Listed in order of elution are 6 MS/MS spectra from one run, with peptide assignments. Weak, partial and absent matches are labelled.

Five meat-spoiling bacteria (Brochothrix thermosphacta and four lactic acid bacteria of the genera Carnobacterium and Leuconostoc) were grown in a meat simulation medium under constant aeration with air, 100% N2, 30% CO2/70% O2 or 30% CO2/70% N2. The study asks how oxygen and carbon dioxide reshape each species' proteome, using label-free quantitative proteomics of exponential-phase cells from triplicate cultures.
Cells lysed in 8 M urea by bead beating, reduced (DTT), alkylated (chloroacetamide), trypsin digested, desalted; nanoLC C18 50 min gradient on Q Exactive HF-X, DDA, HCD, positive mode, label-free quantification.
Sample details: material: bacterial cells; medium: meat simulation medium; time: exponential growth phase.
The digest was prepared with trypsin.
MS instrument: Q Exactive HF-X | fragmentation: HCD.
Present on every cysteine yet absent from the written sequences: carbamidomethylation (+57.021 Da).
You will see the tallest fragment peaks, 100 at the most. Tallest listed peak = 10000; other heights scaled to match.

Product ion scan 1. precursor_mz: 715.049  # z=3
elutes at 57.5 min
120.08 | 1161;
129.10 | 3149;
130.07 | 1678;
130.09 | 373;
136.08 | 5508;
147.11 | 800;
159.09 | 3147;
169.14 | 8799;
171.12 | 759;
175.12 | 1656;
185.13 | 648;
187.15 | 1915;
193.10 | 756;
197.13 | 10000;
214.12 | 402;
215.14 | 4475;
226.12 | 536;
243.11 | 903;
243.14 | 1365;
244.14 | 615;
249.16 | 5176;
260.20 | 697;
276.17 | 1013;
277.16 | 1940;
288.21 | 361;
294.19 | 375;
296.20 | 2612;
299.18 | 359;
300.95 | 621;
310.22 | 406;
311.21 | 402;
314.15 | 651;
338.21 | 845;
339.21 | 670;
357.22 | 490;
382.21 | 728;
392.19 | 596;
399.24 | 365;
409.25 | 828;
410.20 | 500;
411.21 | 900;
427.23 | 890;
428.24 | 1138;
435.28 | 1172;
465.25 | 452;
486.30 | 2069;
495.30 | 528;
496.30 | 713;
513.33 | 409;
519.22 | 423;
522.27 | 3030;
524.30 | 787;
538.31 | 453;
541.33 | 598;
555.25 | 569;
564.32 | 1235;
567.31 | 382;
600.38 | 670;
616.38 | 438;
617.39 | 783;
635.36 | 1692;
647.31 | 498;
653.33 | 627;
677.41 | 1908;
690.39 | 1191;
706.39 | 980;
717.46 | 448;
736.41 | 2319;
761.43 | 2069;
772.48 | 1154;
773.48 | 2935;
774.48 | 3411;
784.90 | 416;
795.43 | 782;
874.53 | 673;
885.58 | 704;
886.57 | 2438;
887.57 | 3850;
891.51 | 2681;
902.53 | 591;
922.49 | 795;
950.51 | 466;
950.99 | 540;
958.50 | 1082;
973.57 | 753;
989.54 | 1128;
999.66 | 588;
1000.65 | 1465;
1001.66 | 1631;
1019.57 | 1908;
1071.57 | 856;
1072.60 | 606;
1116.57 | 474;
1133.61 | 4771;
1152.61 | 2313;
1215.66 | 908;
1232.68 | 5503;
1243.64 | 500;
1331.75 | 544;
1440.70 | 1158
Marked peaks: 147.11: y1 +K, 294.19: y2 +F, 465.25: y4 +GN, 522.27: y5 +G, 635.36: y6 +I, 736.41: y7 +T, 922.49: y8 +W, 1440.70: y12, 784.90: y13^2+ +K, 950.51: y16^2+ +IAF, 243.14: b2 +EI, 129.10: y1-H2O, 130.09: y1-NH3, 276.17: y2-H2O, 277.16: y2-NH3, 338.21: b3-H2O, 409.25: b4-H2O, 215.14: a2, 1071.57: precursor^2+, 519.22: internal-PEEY, 120.08: imm F, 136.08: imm Y, 159.09: imm W
Leading candidate: EIIAFKPEEYWTIGGNFK picked at isotope +1
Estimated probability: 99%
Molecular formula: C103H148N22O28
Bond coverage: 10 of 17
Source protein: DNA topoisomerase 1 (topA, A0AAW8RFP7)
Species: Carnobacterium divergens

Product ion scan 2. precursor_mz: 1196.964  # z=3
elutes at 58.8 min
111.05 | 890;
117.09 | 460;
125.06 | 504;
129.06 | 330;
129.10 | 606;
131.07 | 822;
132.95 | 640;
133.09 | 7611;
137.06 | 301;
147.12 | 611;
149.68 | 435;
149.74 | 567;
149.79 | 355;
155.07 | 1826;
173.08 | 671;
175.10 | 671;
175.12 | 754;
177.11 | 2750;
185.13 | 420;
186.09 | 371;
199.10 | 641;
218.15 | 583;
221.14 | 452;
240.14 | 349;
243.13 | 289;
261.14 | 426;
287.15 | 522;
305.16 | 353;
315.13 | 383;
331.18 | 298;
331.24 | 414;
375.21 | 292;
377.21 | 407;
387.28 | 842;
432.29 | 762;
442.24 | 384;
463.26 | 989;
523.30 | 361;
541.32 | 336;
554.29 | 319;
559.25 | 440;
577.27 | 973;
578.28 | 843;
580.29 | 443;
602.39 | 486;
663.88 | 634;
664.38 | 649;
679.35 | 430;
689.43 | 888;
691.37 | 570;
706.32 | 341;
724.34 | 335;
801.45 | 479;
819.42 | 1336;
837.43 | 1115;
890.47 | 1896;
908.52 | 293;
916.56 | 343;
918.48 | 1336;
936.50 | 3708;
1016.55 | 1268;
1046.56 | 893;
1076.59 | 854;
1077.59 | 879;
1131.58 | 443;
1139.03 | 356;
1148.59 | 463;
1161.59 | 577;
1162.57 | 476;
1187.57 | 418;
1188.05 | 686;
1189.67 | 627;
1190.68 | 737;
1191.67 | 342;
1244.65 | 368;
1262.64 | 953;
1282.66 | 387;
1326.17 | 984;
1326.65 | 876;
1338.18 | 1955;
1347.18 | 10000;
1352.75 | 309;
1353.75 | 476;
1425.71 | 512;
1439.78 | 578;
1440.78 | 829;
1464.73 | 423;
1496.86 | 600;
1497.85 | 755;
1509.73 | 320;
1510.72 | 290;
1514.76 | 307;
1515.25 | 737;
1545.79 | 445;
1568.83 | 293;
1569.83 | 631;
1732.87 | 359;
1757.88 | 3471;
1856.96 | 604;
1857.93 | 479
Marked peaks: 147.12: y1 +K, 463.26: y5, 578.28: y6 +D, 691.37: y7 +L, 890.47: y9 +AQ, 1046.56: y11 +GV, 1161.59: y12 +D, 1262.64: y13 +T, 1425.71: y14 +Y, 1282.66: y25^2+, 1347.18: y26^2+ +E, 1514.76: y29^2+ +TFS, 185.13: b2 +LA, 129.10: y1-H2O, 1338.18: y26-H2O^2+, 442.24: b5-H2O, 1515.25: y29^2+ isotope
Leading candidate: LASSTVTFSEGAEKLEVGLNQYTDGVAQLDSGATK picked at isotope +2
Estimated probability: 75%
Runners-up: LASSTVTFSEGAEKLEVGLN(deam)QYTDGVAQLDSGATK picked at isotope +1 (prob. 10%); something unlisted (prob. 15%)
A deamidated peptide is hard to tell from a heavier isotope of the unmodified one.
Source protein: YhgE/Pip domain-containing protein (MX635_09980, A0AAW8RAD5)
Species: Carnobacterium divergens

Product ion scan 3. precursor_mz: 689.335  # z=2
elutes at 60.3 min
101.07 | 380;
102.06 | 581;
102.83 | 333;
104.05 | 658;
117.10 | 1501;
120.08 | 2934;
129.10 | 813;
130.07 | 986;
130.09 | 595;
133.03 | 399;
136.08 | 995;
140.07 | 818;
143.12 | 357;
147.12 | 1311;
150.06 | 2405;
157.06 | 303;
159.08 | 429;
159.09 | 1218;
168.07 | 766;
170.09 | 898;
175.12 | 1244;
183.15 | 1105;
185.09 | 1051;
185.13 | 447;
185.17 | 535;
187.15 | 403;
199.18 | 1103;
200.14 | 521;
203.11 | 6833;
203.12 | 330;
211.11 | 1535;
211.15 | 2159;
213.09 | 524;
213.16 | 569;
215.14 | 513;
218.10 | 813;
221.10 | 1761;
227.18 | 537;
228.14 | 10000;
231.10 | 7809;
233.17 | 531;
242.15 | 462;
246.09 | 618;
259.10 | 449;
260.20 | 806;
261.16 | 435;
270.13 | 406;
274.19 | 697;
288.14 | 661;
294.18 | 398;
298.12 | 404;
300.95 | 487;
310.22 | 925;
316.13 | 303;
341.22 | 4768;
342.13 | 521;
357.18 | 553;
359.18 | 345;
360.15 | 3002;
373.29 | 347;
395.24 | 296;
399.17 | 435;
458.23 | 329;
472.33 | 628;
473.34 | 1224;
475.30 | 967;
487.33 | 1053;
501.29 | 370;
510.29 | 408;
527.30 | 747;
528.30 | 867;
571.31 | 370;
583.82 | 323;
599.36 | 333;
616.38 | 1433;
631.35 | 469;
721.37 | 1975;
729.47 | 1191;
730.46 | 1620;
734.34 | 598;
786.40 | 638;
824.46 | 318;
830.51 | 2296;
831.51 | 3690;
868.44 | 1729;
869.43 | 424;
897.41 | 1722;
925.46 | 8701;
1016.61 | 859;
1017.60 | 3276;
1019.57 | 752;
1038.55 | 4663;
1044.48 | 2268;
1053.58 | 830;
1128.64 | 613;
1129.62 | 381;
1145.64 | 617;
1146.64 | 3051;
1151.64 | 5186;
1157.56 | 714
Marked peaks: 150.06: y1 +M, 221.10: y2 +A, 458.23: b4, 734.34: b6 +EF, 897.41: b7 +Y, 1044.48: b8 +F, 1157.56: b9 +L, 102.06: imm E, 104.05: imm M, 120.08: imm F, 136.08: imm Y
Leading candidate: KEAEEFYFLAM
Estimated probability: 75%
Runners-up: something unlisted (prob. 25%)

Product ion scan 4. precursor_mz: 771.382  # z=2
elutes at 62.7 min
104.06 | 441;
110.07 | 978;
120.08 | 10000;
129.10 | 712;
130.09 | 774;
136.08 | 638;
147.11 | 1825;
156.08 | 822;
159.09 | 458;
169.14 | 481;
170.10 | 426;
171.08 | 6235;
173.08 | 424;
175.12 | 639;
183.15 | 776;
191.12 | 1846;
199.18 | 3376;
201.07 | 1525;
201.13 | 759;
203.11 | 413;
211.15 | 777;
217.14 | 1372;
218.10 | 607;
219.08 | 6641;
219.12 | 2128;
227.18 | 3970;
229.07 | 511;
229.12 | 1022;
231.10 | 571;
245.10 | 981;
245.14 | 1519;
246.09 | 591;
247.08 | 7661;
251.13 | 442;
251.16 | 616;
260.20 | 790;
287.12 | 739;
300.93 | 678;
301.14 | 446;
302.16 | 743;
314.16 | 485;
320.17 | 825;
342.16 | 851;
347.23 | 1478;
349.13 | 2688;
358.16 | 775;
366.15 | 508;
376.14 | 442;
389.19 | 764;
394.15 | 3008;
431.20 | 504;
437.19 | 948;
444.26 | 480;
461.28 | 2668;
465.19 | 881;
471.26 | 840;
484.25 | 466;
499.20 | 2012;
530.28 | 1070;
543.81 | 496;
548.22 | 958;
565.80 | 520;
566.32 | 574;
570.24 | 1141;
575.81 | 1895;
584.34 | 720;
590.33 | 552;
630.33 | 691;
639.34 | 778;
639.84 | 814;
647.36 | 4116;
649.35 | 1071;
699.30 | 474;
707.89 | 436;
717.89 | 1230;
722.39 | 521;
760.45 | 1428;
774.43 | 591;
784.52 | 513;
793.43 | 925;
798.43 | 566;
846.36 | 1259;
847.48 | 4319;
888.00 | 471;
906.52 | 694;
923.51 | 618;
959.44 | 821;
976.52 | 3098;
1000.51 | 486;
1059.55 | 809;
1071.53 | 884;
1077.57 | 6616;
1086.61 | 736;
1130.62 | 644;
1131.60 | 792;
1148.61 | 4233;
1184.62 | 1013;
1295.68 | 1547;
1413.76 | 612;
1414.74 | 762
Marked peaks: 147.11: y1 +K, 260.20: y2 +I, 347.23: y3 +S, 461.28: y4 +N, 647.36: y5 +W, 760.45: y6 +I, 847.48: y7 +S, 976.52: y8 +E, 1077.57: y9 +T, 1148.61: y10 +A, 1295.68: y11 +F, 247.08: b2 +N(deam)M, 394.15: b3 +F, 465.19: b4 +A, 129.10: y1-H2O, 130.09: y1-NH3, 444.26: y4-NH3, 630.33: y5-NH3, 1059.55: y9-H2O, 530.28: y9-H2O^2+, 565.80: y10-H2O^2+, 639.34: y11-H2O^2+, 229.07: b2-H2O, 376.14: b3-H2O, 548.22: b5-H2O, 219.08: a2, 366.15: a3, 437.19: a4, 191.12: internal-FA-CO, 201.13: internal-SI, 203.11: internal-TE-CO, 219.12: internal-FA, 231.10: internal-TE, 301.14: internal-WN, 302.16: internal-FAT-H2O, 320.17: internal-FAT, 104.06: imm M, 120.08: imm F, 159.09: imm W, 639.84: y11-H2O^2+ isotope
Leading candidate: N(deam)MFATESIWNSIK
Estimated probability: 98%
Molecular formula: C69H104N16O22S
Bond coverage: 11 of 12

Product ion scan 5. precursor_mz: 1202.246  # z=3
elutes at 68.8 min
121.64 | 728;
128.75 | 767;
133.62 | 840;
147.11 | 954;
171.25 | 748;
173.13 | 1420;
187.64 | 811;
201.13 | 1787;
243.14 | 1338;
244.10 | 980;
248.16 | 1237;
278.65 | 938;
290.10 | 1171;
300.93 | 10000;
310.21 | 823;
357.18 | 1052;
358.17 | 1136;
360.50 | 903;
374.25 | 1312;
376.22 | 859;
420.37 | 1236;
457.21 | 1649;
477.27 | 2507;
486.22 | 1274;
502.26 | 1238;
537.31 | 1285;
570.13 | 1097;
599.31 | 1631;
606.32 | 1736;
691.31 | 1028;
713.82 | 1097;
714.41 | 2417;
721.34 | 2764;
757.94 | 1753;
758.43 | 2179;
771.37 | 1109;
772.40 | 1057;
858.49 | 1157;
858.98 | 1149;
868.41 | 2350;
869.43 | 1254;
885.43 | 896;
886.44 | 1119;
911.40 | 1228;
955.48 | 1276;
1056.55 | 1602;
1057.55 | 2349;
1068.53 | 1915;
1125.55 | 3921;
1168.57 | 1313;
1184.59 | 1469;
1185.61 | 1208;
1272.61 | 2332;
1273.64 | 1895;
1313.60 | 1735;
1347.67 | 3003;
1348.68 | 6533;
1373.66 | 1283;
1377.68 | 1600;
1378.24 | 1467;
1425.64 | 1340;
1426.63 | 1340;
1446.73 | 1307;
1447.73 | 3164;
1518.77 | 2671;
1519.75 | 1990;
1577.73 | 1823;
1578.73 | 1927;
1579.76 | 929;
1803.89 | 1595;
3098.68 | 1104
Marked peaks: 147.11: y1 +K, 248.16: y2 +T, 376.22: y3 +Q, 477.27: y4 +T, 606.32: y5 +E, 721.34: y6 +D, 868.41: y7 +F, 1068.53: y9 +SL, 1125.55: y10 +G, 1272.61: y11 +F, 1373.66: y12 +T, 1577.73: y14 +GM(ox), 457.21: b5, 691.31: b7 +SF, 911.40: b9 +GY, 1425.64: b14, 886.44: y16-H2O^2+, 290.10: internal-SSD, 1426.63: b14 isotope, 1578.73: y14 isotope
Leading candidate: AAANESFGYNTDAIVSSDIVGM(ox)TFGSLFDETQTK picked at isotope +2
Estimated probability: 85%
Runners-up: AAANESFGYN(deam)TDAIVSSDIVGM(ox)TFGSLFDETQTK picked at isotope +1 (prob. 5%)
A deamidated peptide is hard to tell from a heavier isotope of the unmodified one.
Molecular formula: C156H236N38O58S
Bond coverage: 16 of 33
Source protein: Glyceraldehyde-3-phosphate dehydrogenase (gap, A0A2R7ZY66)
Species: Carnobacterium divergens

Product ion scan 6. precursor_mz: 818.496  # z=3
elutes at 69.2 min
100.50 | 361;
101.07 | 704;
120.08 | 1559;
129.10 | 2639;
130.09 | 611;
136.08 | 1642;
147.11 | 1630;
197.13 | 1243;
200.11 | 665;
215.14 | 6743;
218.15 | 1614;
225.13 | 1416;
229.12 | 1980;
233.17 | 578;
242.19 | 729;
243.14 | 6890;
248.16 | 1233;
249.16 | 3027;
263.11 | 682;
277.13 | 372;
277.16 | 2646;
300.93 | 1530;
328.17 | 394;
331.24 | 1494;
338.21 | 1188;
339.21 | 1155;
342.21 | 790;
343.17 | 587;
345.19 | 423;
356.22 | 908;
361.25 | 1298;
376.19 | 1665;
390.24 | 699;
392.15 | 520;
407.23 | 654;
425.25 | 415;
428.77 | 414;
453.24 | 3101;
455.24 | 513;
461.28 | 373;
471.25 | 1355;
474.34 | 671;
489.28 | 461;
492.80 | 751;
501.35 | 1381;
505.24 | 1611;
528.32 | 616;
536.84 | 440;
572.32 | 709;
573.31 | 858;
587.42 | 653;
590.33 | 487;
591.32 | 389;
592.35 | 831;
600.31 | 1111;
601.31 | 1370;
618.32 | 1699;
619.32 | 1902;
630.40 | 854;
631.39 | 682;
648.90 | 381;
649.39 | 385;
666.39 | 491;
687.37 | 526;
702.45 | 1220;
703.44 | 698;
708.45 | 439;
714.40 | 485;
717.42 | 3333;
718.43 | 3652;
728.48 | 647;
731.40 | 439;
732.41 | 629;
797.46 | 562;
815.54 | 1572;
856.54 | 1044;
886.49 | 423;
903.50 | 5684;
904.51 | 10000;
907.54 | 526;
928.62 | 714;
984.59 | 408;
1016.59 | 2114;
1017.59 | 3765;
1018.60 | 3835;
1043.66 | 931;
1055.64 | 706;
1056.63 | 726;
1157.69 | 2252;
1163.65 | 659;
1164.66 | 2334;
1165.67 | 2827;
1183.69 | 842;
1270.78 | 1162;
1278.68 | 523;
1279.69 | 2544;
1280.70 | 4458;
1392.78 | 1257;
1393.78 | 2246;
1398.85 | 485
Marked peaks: 147.11: y1 +K, 248.16: y2 +T, 361.25: y3 +I, 474.34: y4 +I, 587.42: y5 +L, 702.45: y6 +N(deam), 815.54: y7 +L, 928.62: y8 +L, 1043.66: y9 +D, 1157.69: y10 +N, 1270.78: y11 +L, 1398.85: y12 +Q, 277.16: b2 +YL, 390.24: b3 +L, 728.48: b6 +KPI, 856.54: b7 +Q, 428.77: b7^2+, 984.59: b8 +Q, 492.80: b8^2+, 1055.64: b9 +A, 528.32: b9^2+, 1183.69: b10 +Q, 592.35: b10^2+, 648.90: b11^2+ +L, 129.10: y1-H2O, 130.09: y1-NH3, 356.22: b6-NH3^2+, 249.16: a2, 328.17: internal-QQA, 342.21: internal-DLL, 343.17: internal-LND, 101.07: imm Q, 136.08: imm Y, 1056.63: b9 isotope
Leading candidate: YLLKPIQQAQLNDLLN(deam)LIITK
Estimated probability: 99%
Molecular formula: C114H193N27O32
Bond coverage: 17 of 20
Source protein: DNA-binding response regulator (CKN69_08390, A0A7Z8CZT6)
Species: Carnobacterium divergens